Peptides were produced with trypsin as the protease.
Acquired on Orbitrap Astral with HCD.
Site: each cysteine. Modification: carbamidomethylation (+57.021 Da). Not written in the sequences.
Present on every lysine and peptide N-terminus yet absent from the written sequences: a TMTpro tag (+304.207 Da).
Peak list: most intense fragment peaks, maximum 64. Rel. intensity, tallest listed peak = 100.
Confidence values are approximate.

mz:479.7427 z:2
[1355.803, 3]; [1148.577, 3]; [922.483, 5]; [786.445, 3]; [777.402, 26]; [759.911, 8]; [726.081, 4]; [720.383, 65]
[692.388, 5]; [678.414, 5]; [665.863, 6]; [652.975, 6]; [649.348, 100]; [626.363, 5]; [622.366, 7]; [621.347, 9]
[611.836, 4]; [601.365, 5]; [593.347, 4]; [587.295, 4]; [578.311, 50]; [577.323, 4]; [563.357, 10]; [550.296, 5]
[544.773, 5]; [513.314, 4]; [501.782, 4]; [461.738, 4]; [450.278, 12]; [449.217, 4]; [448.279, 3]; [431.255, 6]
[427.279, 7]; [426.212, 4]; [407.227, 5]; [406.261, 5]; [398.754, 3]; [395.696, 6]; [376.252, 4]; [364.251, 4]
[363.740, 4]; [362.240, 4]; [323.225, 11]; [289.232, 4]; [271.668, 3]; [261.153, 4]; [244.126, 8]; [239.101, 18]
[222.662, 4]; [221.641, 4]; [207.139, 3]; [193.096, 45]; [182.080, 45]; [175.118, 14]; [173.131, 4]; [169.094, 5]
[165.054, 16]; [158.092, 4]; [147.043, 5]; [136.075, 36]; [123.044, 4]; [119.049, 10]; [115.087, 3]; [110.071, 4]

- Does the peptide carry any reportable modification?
  None.

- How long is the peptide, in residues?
  7 amino acid residues.

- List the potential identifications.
  SGEAAGY
Probability: 0.85
Other candidates: nothing close

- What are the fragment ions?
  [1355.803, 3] unknown; [1148.577, 3] unknown; [922.483, 5] unknown; [786.445, 3] unknown; [777.402, 26] b6; [759.911, 8] unknown; [726.081, 4] unknown; [720.383, 65] b5
[692.388, 5] a5; [678.414, 5] unknown; [665.863, 6] unknown; [652.975, 6] unknown; [649.348, 100] b4; [626.363, 5] unknown; [622.366, 7] unknown; [621.347, 9] a4
[611.836, 4] unknown; [601.365, 5] unknown; [593.347, 4] unknown; [587.295, 4] unknown; [578.311, 50] b3; [577.323, 4] unknown; [563.357, 10] unknown; [550.296, 5] unknown
[544.773, 5] unknown; [513.314, 4] unknown; [501.782, 4] unknown; [461.738, 4] unknown; [450.278, 12] unknown; [449.217, 4] unknown; [448.279, 3] unknown; [431.255, 6] b2-H2O
[427.279, 7] unknown; [426.212, 4] unknown; [407.227, 5] unknown; [406.261, 5] unknown; [398.754, 3] unknown; [395.696, 6] unknown; [376.252, 4] unknown; [364.251, 4] a1
[363.740, 4] unknown; [362.240, 4] unknown; [323.225, 11] unknown; [289.232, 4] unknown; [271.668, 3] unknown; [261.153, 4] unknown; [244.126, 8] unknown; [239.101, 18] y2
[222.662, 4] unknown; [221.641, 4] unknown; [207.139, 3] unknown; [193.096, 45] unknown; [182.080, 45] y1; [175.118, 14] unknown; [173.131, 4] unknown; [169.094, 5] unknown
[165.054, 16] unknown; [158.092, 4] unknown; [147.043, 5] unknown; [136.075, 36] immonium Y; [123.044, 4] unknown; [119.049, 10] unknown; [115.087, 3] unknown; [110.071, 4] unknown

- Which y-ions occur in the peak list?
  y1 and y2.